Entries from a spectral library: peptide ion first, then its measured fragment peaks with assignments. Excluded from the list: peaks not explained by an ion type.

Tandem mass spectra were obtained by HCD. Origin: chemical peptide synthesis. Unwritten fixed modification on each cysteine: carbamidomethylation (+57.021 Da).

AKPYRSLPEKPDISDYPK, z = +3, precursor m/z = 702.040
1170.656 12 (b10+)
1042.569 9 (b9+)
952.991 37 (y16++)
944.479 3 (y16-NH3++)
943.994 5 (y16-H2O++)
934.451 29 (y8+)
849.443 4 (b15++)
837.406 8 (y7+)
816.475 10 (b7+)
722.373 9 (y6+)
691.291 5 (int. PDISDY)
617.343 12 (int. PYRSL)
609.287 8 (y5+)
528.228 7 (int. PDISD)
467.728 9 (y8++)
407.229 14 (y3+)
355.197 6 (int. PEK)
261.123 4 (int. PY)
244.165 29 (y2+)
233.128 4 (int. PY-CO)
227.102 5 (int. PE)
226.155 7 (y2-H2O+)
213.086 7 (int. PD)
200.139 8 (b2+)
147.113 9 (y1+)
136.076 8 (imm(Y))
129.102 100 (y1-H2O+)
ID confidence: 99%

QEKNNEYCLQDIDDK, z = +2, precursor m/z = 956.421
1170.502 8 (y9+ M+1)
1169.500 6 (y9+)
1007.457 8 (y8+ M+1)
1006.448 8 (y8+)
947.920 100 (precursor-NH3++)
889.371 4 (b7-NH3+)
883.880 4 (y14-NH3++)
874.864 4 (b14-NH3++)
846.417 4 (y7+)
827.865 4 (y13++)
733.332 4 (y6+)
716.315 3 (y6-NH3+)
605.280 8 (y5+)
490.249 9 (y4+)
377.167 14 (y3+)
368.189 3 (b3-H2O+)
262.139 20 (y2+)
240.097 3 (b2-H2O+)
147.112 6 (y1+)
129.102 9 (y1-H2O+)
ID confidence: 99%